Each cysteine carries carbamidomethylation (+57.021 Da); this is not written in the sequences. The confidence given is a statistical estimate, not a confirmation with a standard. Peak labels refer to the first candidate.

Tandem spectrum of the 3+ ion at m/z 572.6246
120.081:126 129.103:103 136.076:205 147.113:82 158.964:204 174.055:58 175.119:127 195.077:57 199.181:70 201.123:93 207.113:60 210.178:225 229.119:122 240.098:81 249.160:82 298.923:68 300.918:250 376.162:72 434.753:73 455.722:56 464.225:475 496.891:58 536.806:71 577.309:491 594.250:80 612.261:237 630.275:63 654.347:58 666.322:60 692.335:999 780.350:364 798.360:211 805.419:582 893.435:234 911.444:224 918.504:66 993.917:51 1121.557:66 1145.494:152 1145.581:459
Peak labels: y1 at 175.119, y3 at 464.225, y4 at 577.309, y5 at 692.335, y6 at 805.419, y7 at 918.504, b5 at 630.275, b7 at 798.360, b8 at 911.444, y2-NH3 at 376.162, b2-H2O at 240.098, b5-H2O at 612.261, b7-H2O at 780.350, b8-H2O at 893.435, internal LD-CO at 201.123, internal LD at 229.119
Leading candidate: EQDKEPAILDLAW[+31.9898]R, probability 90%
Modified residues: dioxidation on W13 | Calculated mass: 1714.8526 Da | Precursor mass error: -0.4 ppm | Cleavages seen: 7 of 13 | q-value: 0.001 | Organism: Nitrososphaera viennensis | Order not fixed by the main ion series: E1-E5, P6-A7, A12-W13

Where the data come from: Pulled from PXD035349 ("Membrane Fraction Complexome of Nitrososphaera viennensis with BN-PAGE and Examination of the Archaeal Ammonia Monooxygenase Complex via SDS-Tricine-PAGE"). Sample origin: Nitrososphaera viennensis EN76. Recorded for this sample: strain: EN76; material: membrane fraction; medium: freshwater medium with ammonium chloride and pyruvate; setting: continuous bioreactor culture; extract: n-dodecyl-beta-D-maltoside solubilised membrane proteins, gel bands. Enzyme: trypsin. The spectra were recorded on Q Exactive HF. Fragment peaks have been charge-reduced to 1+ wherever their charge could be determined.